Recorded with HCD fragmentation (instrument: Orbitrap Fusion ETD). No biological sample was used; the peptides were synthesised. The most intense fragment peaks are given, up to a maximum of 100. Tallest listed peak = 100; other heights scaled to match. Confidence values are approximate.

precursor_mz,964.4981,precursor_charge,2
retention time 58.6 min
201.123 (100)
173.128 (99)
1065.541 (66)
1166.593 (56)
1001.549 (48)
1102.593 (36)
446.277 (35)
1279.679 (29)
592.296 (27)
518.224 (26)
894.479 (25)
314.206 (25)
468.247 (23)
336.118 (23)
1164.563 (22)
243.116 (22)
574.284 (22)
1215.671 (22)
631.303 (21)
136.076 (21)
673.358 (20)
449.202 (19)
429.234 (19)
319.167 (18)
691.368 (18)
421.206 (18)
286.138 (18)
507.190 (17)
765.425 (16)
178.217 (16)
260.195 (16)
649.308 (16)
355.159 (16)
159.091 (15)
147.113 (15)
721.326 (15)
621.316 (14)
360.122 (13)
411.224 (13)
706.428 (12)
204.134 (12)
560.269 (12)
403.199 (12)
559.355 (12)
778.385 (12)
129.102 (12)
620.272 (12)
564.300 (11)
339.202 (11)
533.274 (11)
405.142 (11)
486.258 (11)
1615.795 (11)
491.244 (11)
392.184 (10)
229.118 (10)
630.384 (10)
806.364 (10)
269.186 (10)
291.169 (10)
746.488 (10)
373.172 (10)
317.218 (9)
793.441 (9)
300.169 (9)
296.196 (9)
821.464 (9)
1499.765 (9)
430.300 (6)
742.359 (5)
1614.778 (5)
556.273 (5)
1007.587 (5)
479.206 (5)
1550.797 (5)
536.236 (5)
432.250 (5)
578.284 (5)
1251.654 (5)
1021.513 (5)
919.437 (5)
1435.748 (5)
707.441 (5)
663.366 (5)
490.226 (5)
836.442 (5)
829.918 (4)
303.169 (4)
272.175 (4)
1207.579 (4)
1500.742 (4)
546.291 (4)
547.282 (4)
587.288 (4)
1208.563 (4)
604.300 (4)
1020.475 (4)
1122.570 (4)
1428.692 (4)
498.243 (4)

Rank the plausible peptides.
  SIIDGYITPM[Oxidation]DFIWLK, probability 99%

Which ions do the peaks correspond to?
y(1) (147.11), y(2) (260.20), y(3) (446.28), y(4) (559.36), y(5) (706.43), y(6) (821.46), y(8) (1065.54), y(8)++ (533.27), y(9) (1166.59), y(10) (1279.68), y(12) (1499.77), y(13) (1614.78), b(2) (201.12), b(3) (314.21), b(4) (429.23), b(5) (486.26), b(6) (649.31), y(1)-H2O (129.10), y(8)-CH4SO (1001.55), y(9)-CH4SO (1102.59), y(10)-CH4SO (1215.67), y(12)-CH4SO (1435.75), y(13)-CH4SO (1550.80), b(3)-H2O (296.20), b(4)-H2O (411.22), b(5)-H2O (468.25), b(6)-H2O (631.30), a(2) (173.13), a(6) (621.32), int ID (229.12), int IW-CO (272.18), int IDG (286.14), int IW (300.17), int DGY (336.12), int PM[Oxidation]D (360.12), int IDGY (449.20), int PM[Oxidation]DF (507.19), int PM[Oxidation]DFI (620.27), int PM[Oxidation]DFIW (806.36), Y immonium (136.08), W immonium (159.09), y(5) 13C (707.44)